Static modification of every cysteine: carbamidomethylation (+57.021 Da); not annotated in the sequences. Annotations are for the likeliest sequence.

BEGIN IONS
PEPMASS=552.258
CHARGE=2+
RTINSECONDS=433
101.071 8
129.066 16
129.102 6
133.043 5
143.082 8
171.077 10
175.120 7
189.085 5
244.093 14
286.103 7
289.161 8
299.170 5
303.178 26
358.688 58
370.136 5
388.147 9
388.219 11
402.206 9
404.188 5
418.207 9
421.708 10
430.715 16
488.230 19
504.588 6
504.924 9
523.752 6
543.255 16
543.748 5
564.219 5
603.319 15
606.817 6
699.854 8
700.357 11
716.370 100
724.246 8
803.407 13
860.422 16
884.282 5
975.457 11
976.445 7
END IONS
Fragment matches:
101.071: a2
129.066: b2
143.082: P(+15.99)G-CO internal
171.077: P(+15.99)G internal
175.120: y1
244.093: b3
299.170: P(+15.99)GK internal
303.178: y3
358.688: y7++
370.136: b5-H2O
388.147: b5
402.206: y8++
418.207: y4
421.708: y9-H2O++
430.715: y9++
488.230: y10++
523.752: y11++
543.255: precursor-H2O++
543.748: precursor-NH3++
603.319: y6
716.370: y7
803.407: y8
860.422: y9
975.457: y10
Likeliest peptide: GADGSP(+15.99)GKDGAR (90%)
Modified residues: oxidation on P6
Chemical formula: C42H70N16O19
Explained intensity: 79%
Cleavages seen: 9 of 11
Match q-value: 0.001

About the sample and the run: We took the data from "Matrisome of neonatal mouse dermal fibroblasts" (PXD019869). The specimen is from Mus musculus. Sample details: material: extracellular matrix deposited by neonatal dermal fibroblasts; genotype: wild type; extract: decellularized matrix, urea solubilized, deglycosylated, Lys-C/trypsin digest. The protease here was trypsin. The measurements were made on LTQ Orbitrap Velos.